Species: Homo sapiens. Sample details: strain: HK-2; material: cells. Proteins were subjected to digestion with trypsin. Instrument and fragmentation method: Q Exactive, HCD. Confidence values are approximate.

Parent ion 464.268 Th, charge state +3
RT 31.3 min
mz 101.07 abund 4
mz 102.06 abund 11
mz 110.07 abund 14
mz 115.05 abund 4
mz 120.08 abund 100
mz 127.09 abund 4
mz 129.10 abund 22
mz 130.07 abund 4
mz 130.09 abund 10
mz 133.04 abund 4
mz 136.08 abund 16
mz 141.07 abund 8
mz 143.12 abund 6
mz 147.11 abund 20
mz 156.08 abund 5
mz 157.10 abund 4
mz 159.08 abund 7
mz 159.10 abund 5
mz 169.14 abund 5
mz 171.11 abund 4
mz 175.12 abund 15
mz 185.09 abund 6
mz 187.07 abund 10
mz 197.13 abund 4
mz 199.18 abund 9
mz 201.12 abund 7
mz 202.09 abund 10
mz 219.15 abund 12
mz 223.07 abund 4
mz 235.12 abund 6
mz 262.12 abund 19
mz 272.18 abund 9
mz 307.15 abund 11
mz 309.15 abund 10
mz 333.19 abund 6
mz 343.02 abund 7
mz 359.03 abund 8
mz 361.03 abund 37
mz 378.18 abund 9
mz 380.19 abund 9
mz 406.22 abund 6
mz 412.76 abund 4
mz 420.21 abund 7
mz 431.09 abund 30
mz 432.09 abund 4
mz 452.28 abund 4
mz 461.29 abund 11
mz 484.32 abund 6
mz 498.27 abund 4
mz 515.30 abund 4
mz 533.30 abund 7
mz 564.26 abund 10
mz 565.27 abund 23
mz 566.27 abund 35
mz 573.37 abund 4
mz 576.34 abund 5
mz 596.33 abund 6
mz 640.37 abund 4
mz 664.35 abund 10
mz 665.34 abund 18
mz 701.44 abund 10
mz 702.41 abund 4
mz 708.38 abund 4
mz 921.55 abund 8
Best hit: GESPVPHTVLNLK
Confidence: toss-up
Identified fragments: 147.11 = y1 | 412.76 = y7++ | 921.55 = y8 | 461.29 = y8++ | 187.07 = b2 | 129.10 = y1-H2O | 130.09 = y1-NH3 | 452.28 = y8-H2O++ | 159.08 = a2 | 102.06 = Imm-E | 110.07 = Imm-H